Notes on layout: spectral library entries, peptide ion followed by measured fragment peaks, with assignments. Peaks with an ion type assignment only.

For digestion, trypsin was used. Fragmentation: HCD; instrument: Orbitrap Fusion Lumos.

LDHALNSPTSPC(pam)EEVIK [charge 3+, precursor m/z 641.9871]
171.1122	7	int PT-CO
181.0963	8	int PT-H2O
199.1073	6	int PT
260.1966	10	y2
272.1061	7	int PC(pam)
348.1648	4	b3-H2O
359.2644	6	y3
366.1757	11	b3
376.1895	5	b7(2+)
401.1487	6	int PC(pam)E
424.7173	5	b8(2+)
437.2134	19	b4
444.7273	62	y7(2+)
466.2334	6	b9-H2O(2+)
479.2330	4	y8-H2O(2+)
488.2439	14	y8(2+)
488.3039	6	y4
509.7508	6	b10-H2O(2+)
530.1897	16	int PC(pam)EE
532.2071	5	int C(pam)EEV
550.2971	17	b5
578.2870	4	y10-H2O(2+)
587.2932	8	y10(2+)
617.3485	8	y5
629.2595	19	int PC(pam)EEV
636.3155	7	p-NH3(3+)
664.3398	16	b6
723.3757	5	a7
733.3616	22	b7-H2O
742.3390	9	int PC(pam)EEVI
751.3718	53	b7
791.3937	21	y6
888.4471	100	y7
931.4612	10	b9-H2O
975.4790	38	y8
1018.4935	8	b10-H2O
1036.5059	6	b10
1076.5251	17	y9
1155.5692	5	y10-H2O
Confidence: 90%

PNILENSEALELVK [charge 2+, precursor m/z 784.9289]
147.1124	9	y1
184.1076	7	a2
195.0764	2	b2-NH3
200.1386	8	int NI-CO
212.1024	100	b2
228.1338	3	int NI
243.1336	4	int LE
246.1805	8	y2
297.1913	7	a3
314.1708	3	int EAL
325.1863	57	b3
341.2182	3	int NIL
356.2173	3	int ILE
357.1752	2	int LEN
359.2644	9	y3
410.2759	5	a4
438.2698	8	b4
488.3067	9	y4
567.3123	8	b5
601.3907	5	y5
672.4279	7	y6
776.4175	4	p-NH3(2+)
801.4697	6	y7
888.5009	13	y8
951.4357	3	b9-NH3
968.4666	7	b9
1002.5430	24	y9
1081.5502	3	b10
1113.5731	5	y10-H2O
1114.5623	5	y10-NH3
1131.5850	41	y10
1210.5933	6	b11
1244.6686	43	y11
1323.6719	2	b12
1357.7523	16	y12
1471.7971	7	y13
Confidence: 99%